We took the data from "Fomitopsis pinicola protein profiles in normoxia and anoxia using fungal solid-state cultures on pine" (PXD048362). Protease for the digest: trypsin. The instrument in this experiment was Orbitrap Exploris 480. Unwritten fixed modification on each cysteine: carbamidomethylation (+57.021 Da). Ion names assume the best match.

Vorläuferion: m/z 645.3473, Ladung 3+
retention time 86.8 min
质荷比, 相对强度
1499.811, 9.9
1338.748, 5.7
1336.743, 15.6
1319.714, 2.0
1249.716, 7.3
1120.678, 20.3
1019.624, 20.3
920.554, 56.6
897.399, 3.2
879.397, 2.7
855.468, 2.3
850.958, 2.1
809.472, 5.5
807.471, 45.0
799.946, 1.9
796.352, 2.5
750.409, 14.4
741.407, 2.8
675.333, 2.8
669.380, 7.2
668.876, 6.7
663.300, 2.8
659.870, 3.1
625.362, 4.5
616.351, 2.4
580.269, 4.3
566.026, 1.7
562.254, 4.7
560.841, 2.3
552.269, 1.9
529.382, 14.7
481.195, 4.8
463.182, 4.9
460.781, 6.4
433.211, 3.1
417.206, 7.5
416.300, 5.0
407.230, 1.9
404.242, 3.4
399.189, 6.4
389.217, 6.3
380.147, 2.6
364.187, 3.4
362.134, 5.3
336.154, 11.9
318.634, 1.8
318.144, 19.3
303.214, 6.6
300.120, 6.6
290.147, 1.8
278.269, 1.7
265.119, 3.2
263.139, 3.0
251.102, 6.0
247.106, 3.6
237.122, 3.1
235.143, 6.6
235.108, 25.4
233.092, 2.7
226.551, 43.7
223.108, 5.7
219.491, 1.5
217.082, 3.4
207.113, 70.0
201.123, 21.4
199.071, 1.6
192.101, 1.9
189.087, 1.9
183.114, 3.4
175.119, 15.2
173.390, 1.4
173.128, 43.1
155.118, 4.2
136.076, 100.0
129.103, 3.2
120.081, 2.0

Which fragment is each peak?
175.119  y1 +R
303.214  y2 +K
416.300  y3 +L
529.382  y4 +L
807.471  y6 +YD
404.242  y6^2
920.554  y7 +L
460.781  y7^2
1019.624  y8 +V
1120.678  y9 +T
560.841  y9^2
1249.716  y10 +E
625.362  y10^2
1336.743  y11 +S
668.876  y11^2
1499.811  y12 +Y
750.409  y12^2
799.946  y13^2 +V
235.108  b2 +AY
336.154  b3 +T
616.351  y10-H2O^2
1319.714  y11-NH3
659.870  y11-H2O^2
741.407  y12-H2O^2
318.144  b3-H2O
580.269  b5-H2O
796.352  b7-H2O
897.399  b8-H2O
207.113  a2
173.128  TV-CO internal
183.114  TV-H2O internal
189.087  SE-CO internal
199.071  SE-H2O internal
201.123  TV internal
217.082  SE internal
223.108  YS-CO internal
233.092  YS-H2O internal
235.143  VY-CO internal
237.122  YT-CO internal
247.106  YT-H2O internal
251.102  YS internal
263.139  VY internal
265.119  YT internal
362.134  YSE-H2O internal
364.187  YTV internal
380.147  YSE internal
481.195  YSET internal
136.076  immonium Y
669.380  y11^2 iso1

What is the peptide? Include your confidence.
{"AYTVYSETVLYDLLKR": 0.99}

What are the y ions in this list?
y1, y2, y3, y4, y6, y7, y8, y9, y10, y11, y12 and y13.

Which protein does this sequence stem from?
Sphingomyelin phosphodiesterase (FOMPIDRAFT_1161486, S8EEA9, Fomitopsis schrenkii), residues 330 to 345.

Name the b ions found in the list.
b2 and b3.

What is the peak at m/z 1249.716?
Ion y10 is the peak at m/z 1249.716: the last 10 residues (ETVLYDLLKR), charge 1+.